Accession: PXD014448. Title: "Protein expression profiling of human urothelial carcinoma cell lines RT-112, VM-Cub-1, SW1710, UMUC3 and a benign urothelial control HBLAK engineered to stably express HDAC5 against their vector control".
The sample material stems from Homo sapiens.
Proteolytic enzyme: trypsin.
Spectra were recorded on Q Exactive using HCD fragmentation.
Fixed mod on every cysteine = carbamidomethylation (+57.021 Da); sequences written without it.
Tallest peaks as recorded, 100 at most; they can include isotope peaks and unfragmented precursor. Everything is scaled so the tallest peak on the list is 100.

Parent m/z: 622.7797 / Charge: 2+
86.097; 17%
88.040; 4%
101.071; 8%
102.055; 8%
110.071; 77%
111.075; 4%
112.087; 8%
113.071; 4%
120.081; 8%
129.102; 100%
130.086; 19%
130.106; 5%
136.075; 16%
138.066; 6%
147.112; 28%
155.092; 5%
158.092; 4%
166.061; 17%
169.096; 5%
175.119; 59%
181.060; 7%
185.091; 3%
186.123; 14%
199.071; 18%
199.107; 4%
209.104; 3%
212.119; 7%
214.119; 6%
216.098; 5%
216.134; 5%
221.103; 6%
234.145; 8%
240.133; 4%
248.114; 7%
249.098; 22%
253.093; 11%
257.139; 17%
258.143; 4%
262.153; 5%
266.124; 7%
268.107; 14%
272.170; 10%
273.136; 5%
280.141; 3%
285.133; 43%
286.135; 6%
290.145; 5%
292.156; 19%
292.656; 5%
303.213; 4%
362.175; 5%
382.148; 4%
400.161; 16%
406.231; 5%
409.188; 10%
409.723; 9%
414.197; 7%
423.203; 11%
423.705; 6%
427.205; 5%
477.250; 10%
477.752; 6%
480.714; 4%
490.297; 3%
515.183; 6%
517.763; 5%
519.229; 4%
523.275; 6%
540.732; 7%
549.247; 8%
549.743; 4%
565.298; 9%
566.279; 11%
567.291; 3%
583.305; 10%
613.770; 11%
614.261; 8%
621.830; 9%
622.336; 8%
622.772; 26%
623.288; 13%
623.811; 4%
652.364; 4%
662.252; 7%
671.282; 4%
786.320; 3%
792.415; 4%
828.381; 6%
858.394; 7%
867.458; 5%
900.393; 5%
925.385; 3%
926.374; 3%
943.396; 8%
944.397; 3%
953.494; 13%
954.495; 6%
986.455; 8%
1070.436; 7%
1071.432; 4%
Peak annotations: 175.119 = y1; 290.145 = y2; 583.305 = y4; 292.156 = y4++; 423.203 = y6++; 480.714 = y7++; 549.247 = y8++; 285.133 = b2; 400.161 = b3; 662.252 = b5; 1070.436 = b8; 158.092 = y1-NH3; 565.298 = y4-H2O; 566.279 = y4-NH3; 828.381 = y6-NH3; 414.197 = y6-H2O++; 943.396 = y7-NH3; 540.732 = y8-NH3++; 382.148 = b3-H2O; 257.139 = a2; 613.770 = parent-H2O++; 614.261 = parent-NH3++; 515.183 = internal-HDFD; 88.040 = immonium D; 110.071 = immonium H; 112.087 = immonium R-NH3; 120.081 = immonium F; 111.075 = immonium H M+1; 258.143 = a2 M+1; 286.135 = b2 M+1; 292.656 = y4++ M+1; 423.705 = y6++ M+1; 944.397 = y7-NH3 M+1; 1071.432 = b8 M+1
Hits:
1. FHDFDHRDR (secure, 99%)
Modifications: none; Calculated mass: 1243.5483 Da; Precursor mass error: -2.7 ppm; Explained intensity: 41%; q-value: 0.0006; Observed mass: 1243.545 Da